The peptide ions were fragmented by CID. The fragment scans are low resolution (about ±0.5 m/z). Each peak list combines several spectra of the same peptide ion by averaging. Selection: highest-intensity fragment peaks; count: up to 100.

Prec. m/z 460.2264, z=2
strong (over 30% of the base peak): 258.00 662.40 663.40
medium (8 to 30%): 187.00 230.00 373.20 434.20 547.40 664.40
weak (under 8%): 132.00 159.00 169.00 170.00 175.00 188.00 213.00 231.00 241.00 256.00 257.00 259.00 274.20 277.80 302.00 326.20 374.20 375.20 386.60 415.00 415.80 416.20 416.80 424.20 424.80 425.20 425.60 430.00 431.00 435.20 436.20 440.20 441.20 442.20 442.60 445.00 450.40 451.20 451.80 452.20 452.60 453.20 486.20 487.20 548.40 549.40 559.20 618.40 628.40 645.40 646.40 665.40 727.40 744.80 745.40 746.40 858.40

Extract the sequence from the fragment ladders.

The precursor at m/z 460.2264 with charge 2+ has a neutral mass of 918.438 Da.

Series: y; read from: C-terminus; start: water plus a proton (19.018):
y1 175.00: +155.98 = R
y2 274.20: +99.20 = V
y ion 434.20: +160.00 = perhaps C + G (order unknown)
y ion 547.40: +113.20 = L/I
y ion 662.40: +115.00 = D
Gap between the last y ion and the whole peptide (MH+): 257.05 = perhaps A + W, or E + K/Q, or R + T (order unknown)

b ions: N-terminus first, starting mass one proton (1.007):
b2 258.00: +256.99 = perhaps A + W, or E + K/Q, or R + T (order unknown)
b3 373.20: +115.20 = D
b4 486.20: +113.00 = L/I
b6 745.40: +259.20 = perhaps C + R, or K/Q + M (order unknown)
Last b ion to whole peptide (MH+, less water): 156.03 = R

Together the steps give {256.99}DL{160.00}VR, with each open stretch written as its mass. L stands for leucine or isoleucine, which have the same mass.

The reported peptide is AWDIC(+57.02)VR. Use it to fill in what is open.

- AW: calculated 257.116, observed 256.99
- C(+57.02): calculated 160.031, observed 160.00
Calculated mass 918.438 Da; observed 918.438 Da.

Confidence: near certain
Identified fragments:
mz,ion
159.00,immonium W
175.00,y1
230.00,a2
258.00,b2
274.20,y2
373.20,b3
374.20,b3 iso1
424.80,y6^2
434.20,y3
435.20,y3 iso1
451.20,precursor-H2O^2
486.20,b4
487.20,b4 iso1
547.40,y4
548.40,y4 iso1
662.40,y5
663.40,y5 iso1
745.40,b6
746.40,b6 iso1